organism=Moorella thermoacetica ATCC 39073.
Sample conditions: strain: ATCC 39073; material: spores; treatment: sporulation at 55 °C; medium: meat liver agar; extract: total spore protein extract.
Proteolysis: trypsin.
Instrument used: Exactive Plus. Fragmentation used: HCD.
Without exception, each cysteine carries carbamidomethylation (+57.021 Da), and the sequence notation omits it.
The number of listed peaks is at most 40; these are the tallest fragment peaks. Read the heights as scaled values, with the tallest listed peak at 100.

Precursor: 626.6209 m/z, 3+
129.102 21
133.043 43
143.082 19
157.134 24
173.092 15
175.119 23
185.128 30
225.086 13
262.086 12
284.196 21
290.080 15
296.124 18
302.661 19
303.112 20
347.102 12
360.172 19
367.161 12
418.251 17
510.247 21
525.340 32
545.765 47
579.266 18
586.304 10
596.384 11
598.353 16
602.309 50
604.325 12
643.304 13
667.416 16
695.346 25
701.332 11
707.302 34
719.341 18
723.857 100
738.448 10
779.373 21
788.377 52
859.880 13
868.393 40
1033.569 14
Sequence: AACEGWLAGKDDADRSR (99%)
PTMs: only the fixed ones
Elemental formula: C76H120N26O28S
Monoisotopic mass: 1876.8486 Da
Precursor mass error: -4.1 ppm
Share of listed intensity explained: 73%
Bonds covered: 11 of 16
Observed mass: 1876.841 Da
Order not fixed by the main ion series: G9-D11, A13-D14, R15-S16
Peak labels: 133.043 imm(C(cam)); 143.082 b2; 157.134 int. LA-CO; 175.119 y1; 185.128 int. LA; 262.086 int. CE-CO; 290.080 int. CE; 302.661 y5²⁺; 303.112 b3; 347.102 int. CEG; 360.172 y6²⁺; 418.251 y3; 510.247 y9²⁺; 545.765 y10²⁺; 579.266 y15³⁺; 586.304 y5-H2O; 602.309 y11²⁺; 695.346 y12²⁺; 701.332 y6-H2O; 719.341 y6; 723.857 y13²⁺; 779.373 y14-H2O²⁺; 788.377 y14²⁺; 859.880 y15-NH3²⁺; 868.393 y15²⁺